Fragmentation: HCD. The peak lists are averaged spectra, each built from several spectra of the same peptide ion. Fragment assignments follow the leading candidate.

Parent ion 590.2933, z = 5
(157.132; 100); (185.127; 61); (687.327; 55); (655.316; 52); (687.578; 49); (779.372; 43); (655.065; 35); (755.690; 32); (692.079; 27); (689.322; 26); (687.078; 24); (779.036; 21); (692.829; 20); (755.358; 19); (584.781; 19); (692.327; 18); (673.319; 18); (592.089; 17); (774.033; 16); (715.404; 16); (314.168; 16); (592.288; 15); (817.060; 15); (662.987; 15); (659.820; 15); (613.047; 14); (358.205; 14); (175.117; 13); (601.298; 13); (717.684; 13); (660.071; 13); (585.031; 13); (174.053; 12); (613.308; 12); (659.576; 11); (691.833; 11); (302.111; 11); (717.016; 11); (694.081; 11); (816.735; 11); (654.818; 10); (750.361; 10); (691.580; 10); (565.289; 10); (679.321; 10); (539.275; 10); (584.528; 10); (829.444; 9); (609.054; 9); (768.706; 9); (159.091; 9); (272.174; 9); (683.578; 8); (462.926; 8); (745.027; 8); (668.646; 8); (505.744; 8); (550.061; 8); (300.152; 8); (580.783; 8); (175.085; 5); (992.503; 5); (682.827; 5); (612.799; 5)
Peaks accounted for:
a_2: 157.132
imm W: 159.091
y_1: 175.117
b_2: 185.127
int LAD: 300.152
b_3: 314.168
y_6++: 358.205
y_9++: 565.289
y_15+++: 679.321
y_6: 715.404
y_16+++: 717.016
y_17+++: 755.358
y_17+++ isotope: 755.690
y_18+++: 779.036
y_18+++ isotope: 779.372
y_19+++: 816.735
y_19+++ isotope: 817.060
y_7: 829.444
y_8: 992.503
Likeliest peptide: ALEWLADIW(ox)W(ox)DDK(ox)KHYNPSLKDR
Reliability: 0.40
Other candidates: ALEW(ox)LADIWW(ox)DDK(ox)KHYNPSLKDR - 0.25; ALEW(ox)LADIW(ox)WDDK(ox)KHYNPSLKDR - 0.25